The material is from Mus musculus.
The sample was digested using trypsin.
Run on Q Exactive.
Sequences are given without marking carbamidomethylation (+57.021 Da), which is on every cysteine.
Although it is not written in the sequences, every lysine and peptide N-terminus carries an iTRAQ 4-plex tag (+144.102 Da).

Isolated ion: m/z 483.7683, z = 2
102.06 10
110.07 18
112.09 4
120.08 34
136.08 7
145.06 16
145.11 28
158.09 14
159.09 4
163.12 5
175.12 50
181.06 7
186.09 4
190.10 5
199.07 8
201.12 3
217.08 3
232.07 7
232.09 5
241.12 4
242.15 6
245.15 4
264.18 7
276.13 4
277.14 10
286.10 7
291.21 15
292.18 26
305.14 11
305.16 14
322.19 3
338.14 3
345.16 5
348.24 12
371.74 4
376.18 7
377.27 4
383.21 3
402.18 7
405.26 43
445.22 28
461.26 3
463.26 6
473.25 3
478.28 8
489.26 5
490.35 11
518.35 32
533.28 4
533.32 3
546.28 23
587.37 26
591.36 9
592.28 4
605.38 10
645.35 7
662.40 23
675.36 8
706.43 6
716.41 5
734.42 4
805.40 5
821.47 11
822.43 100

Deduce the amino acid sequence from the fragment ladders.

In neutral form, the 2+ precursor at m/z 483.7683 has a mass of 965.522 Da.

Stepping through the y ions from the C-terminus, beginning from water plus a proton (19.018):
y1 175.12: +156.10 = R
y2 322.19: +147.07 = F
y ion 478.28: +156.09 = perhaps R, or G + V (order unknown)
y ion 591.36: +113.08 = L/I
y ion 662.40: +71.04 = A
MH+ - last y ion: 304.13 = C(+57.02) with the terminal +144.10

b series from the N-terminal end, starting value H+ (1.007):
b1 305.14: +304.13 = C(+57.02) with the terminal +144.10
b2 376.18: +71.04 = A
b3 489.26: +113.08 = L/I
b4 546.28: +57.02 = G
b5 645.35: +99.07 = V
The last b ion falls 303.17 short of MH+ minus water, which corresponds to perhaps F + R (order unknown)

The match is the peptide CALGVFR. Its calculated mass is 965.524 Da. Telling L from I takes more than these masses.

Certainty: 0.99
Peak identities: 112.09: imm. R-NH3; 120.08: imm. F; 145.11: cleaved tag; 158.09: y1-NH3; 175.12: y1; 242.15: int ALG; 277.14: a1; 305.14: b1; 305.16: y2-NH3; 322.19: y2; 376.18: b2; 478.28: y4; 489.26: b3; 546.28: b4; 591.36: y5; 645.35: b5; 662.40: y6